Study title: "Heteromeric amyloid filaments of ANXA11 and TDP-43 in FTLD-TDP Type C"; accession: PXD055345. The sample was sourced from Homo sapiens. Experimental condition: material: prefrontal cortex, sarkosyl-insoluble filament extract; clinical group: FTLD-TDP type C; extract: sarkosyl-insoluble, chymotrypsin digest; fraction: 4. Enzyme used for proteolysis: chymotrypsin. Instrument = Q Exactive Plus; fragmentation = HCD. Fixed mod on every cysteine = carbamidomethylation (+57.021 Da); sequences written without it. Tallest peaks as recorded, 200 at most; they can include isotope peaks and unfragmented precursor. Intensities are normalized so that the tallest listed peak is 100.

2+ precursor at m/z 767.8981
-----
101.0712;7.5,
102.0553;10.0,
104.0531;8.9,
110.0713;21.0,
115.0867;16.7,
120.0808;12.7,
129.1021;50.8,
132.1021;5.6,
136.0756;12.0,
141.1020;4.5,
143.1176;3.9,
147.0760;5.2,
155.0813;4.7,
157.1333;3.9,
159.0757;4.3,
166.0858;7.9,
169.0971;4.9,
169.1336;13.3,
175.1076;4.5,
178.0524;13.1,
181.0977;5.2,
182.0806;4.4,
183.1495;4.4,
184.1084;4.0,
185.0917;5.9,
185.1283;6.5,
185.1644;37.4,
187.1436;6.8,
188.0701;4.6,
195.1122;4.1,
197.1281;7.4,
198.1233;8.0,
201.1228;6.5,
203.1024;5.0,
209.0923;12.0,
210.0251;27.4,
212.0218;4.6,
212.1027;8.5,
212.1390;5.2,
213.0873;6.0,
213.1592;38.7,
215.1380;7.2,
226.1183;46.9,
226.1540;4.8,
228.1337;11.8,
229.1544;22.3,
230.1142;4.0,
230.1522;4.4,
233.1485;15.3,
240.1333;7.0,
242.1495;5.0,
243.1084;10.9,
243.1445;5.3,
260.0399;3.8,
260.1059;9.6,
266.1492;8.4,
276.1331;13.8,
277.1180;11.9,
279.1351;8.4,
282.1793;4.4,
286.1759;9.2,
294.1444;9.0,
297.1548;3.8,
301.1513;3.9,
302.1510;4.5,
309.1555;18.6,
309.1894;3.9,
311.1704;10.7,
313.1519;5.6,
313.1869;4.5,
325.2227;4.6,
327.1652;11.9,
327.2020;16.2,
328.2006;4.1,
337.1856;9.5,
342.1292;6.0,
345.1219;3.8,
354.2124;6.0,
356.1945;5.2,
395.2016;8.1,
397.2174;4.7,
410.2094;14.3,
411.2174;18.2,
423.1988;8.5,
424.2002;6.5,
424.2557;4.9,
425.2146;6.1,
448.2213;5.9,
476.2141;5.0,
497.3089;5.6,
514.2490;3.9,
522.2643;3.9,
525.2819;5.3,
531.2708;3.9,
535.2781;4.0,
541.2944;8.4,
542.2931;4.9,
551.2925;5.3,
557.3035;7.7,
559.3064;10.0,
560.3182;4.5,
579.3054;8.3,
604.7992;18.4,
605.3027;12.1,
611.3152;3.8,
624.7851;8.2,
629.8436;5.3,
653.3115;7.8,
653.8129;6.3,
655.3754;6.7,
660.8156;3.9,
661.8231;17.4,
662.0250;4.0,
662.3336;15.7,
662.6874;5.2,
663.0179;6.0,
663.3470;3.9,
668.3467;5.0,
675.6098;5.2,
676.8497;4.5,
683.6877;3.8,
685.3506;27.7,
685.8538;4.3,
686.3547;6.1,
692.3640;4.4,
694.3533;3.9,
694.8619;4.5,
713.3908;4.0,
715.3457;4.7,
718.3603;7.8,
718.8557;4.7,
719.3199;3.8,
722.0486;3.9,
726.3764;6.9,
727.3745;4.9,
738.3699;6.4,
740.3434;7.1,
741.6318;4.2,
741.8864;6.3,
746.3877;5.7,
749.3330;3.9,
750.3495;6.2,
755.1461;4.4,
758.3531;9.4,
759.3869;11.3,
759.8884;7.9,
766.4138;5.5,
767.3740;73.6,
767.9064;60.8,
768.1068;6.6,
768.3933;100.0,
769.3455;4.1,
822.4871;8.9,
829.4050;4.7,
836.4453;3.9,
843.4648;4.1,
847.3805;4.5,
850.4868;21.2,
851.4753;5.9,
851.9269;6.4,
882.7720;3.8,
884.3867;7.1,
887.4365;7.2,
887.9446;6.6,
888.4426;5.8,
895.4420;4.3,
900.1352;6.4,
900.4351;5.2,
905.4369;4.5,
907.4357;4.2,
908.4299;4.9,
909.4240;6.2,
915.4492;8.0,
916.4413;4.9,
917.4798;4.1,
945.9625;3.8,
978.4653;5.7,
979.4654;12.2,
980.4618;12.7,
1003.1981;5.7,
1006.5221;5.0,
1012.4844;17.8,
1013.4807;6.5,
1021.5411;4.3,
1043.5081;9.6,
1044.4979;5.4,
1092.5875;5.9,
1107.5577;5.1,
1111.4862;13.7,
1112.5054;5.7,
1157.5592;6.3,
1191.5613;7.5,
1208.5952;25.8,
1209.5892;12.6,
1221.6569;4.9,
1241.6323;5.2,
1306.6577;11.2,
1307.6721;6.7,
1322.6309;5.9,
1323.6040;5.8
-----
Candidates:
1) VLNPVKDSKEMQF (99%)
PTMs: none | Molecular formula: C68H111N17O21S | Theoretical neutral mass: 1533.7861 Da | Error: -2.9 ppm | Precursor neutral mass: 1533.782 Da | Stretches of unproven order: D7-M11
Matched peaks: 166.0858 = y1 | 294.1444 = y2 | 884.3867 = y7 | 1012.4844 = y8 | 1208.5952 = y10 | 604.7992 = y10^2 | 1322.6309 = y11 | 661.8231 = y11^2 | 718.3603 = y12^2 | 213.1592 = b2 | 327.2020 = b3 | 424.2557 = b4 | 685.3506 = b12^2 | 276.1331 = y2-H2O | 277.1180 = y2-NH3 | 1191.5613 = y10-NH3 | 653.3115 = y11-NH3^2 | 309.1894 = b3-H2O | 836.4453 = b8-NH3 | 1092.5875 = b10-H2O | 676.8497 = b12-NH3^2 | 185.1644 = a2 | 759.3869 = prec-NH3^2 | 311.1704 = internal-NPV | 325.2227 = internal-PVK | 476.2141 = internal-SKEM | 655.3754 = internal-PVKDSK | 101.0712 = imm(Q) | 102.0553 = imm(E) | 104.0531 = imm(M) | 120.0808 = imm(F) | 605.3027 = y10^2 isotope | 653.8129 = y11-NH3^2 isotope | 685.8538 = b12^2 isotope | 686.3547 = b12^2 2nd isotope | 718.8557 = y12^2 isotope | 759.8884 = prec-NH3^2 isotope | 1013.4807 = y8 isotope | 1209.5892 = y10 isotope